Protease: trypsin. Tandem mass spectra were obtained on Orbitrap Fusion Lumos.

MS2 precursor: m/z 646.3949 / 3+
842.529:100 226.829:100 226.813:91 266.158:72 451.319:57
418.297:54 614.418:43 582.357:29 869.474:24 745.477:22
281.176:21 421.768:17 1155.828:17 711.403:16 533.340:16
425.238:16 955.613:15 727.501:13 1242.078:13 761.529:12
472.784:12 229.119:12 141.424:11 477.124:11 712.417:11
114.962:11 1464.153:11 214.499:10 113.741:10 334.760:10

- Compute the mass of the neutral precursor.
  Using (m/z − 1.00728) × 3, the mass is 1936.163 Da.

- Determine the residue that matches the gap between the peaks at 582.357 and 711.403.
  Subtraction gives 129.046, which matches the residue mass of glutamate (E) (129.043).

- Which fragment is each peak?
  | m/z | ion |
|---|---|
| 451.319 | y1 +K[TMTpro] |
| 582.357 | y2 +M |
| 711.403 | y3 +E |
| 869.474 | y5 +SA |
| 418.297 | b1 +[TMTpro]-L |
| 614.418 | b3 +PV |
| 727.501 | b4 +L |
| 842.529 | b5 +D |
| 955.613 | b6 +L |
| 229.119 | int. LD |
| 425.238 | int. PVLD |

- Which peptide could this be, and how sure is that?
  [TMTpro]-LPVLDLISAEMK[TMTpro] 99%

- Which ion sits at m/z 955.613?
  Identity of m/z 955.613: b6 - the first 6 residues (LPVLDL), charge 1+.

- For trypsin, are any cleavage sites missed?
  Missed sites: 0.

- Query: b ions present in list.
  b1, b3, b4, b5 and b6.